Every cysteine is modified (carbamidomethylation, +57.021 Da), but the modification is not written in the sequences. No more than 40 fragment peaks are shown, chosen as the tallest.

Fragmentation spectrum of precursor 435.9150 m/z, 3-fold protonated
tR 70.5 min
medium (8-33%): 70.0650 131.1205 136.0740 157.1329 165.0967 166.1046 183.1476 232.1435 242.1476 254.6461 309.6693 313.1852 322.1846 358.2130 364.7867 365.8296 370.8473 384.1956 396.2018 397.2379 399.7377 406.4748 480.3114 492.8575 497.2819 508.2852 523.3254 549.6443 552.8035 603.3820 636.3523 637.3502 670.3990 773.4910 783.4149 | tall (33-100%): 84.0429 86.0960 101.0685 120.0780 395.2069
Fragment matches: y2+ +GR at 232.1435 | y3+ +Y at 395.2069 | y4+ +I at 508.2852 | y4++ at 254.6461 | y5+ +Q at 636.3523 | y6+ +F at 783.4149 | y8++ +PI at 497.2819 | b3+ +ALQ at 313.1852 | b5+ +PI at 523.3254 | b6+ +F at 670.3990 | y9-NH3++ at 552.8035 | a2+ at 157.1329 | PIF internal at 358.2130 | imm. P at 70.0650 | imm. L/I at 86.0960 | imm. F at 120.0780 | imm. Y at 136.0740
Peptide matches:
1) ALQPIFQIYGR, 0.99
Modifications: none | Molecular formula: C62H96N16O15 | Precursor error: -0.7 ppm | Backbone bonds with an ion: 6 of 10 | Observed mass: 1304.723 Da | Residues whose order the peaks leave open: A1-Q3, P4-I5, G10-R11

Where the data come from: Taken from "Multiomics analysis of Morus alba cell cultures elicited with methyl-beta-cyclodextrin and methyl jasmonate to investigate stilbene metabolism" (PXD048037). Source species: Morus alba. Sample conditions: material: suspension culture cells; extract: total protein, phenol extraction, tryptic digest; time: 24 h. Enzyme: trypsin. Spectra were recorded on 6550 iFunnel Q-TOF LC/MS using CID fragmentation.